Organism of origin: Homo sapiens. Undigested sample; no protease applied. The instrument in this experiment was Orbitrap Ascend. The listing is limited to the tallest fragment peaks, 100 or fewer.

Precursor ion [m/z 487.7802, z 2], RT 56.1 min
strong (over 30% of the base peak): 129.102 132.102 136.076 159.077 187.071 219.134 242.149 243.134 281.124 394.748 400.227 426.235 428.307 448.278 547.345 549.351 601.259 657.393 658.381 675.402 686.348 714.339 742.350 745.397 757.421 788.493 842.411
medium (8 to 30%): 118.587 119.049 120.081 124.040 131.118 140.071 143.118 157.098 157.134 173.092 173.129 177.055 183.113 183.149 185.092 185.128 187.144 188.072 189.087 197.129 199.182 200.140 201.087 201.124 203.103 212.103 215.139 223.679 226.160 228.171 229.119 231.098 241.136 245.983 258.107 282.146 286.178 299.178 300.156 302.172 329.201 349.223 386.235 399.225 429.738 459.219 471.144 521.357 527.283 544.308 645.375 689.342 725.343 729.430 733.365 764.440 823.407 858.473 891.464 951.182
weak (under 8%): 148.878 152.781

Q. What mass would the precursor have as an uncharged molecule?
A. The m/z less the proton mass (1.00728), all multiplied by 2, is 973.546 Da.

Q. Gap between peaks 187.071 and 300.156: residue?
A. Gap 113.085: leucine or isoleucine (L/I), residue mass 113.084.

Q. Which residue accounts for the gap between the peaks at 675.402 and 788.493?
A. The peaks are 113.091 apart, matching leucine or isoleucine (L/I) with residue mass 113.084.

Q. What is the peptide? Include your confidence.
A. GEIQVKTSL
Estimated probability: 99%
Close rivals: -

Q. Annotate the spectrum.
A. 132.102 (y1), 159.077 (a2), 187.071 (b2), 201.124 (y2-H2O), 219.134 (y2), 282.146 (b3-H2O), 300.156 (b3), 302.172 (y3-H2O), 329.201 (y6-H2O^2), 386.235 (y7-NH3^2), 394.748 (y7^2), 448.278 (y4), 527.283 (b5), 547.345 (y5), 657.393 (y6-H2O), 658.381 (y6-NH3), 675.402 (y6), 788.493 (y7)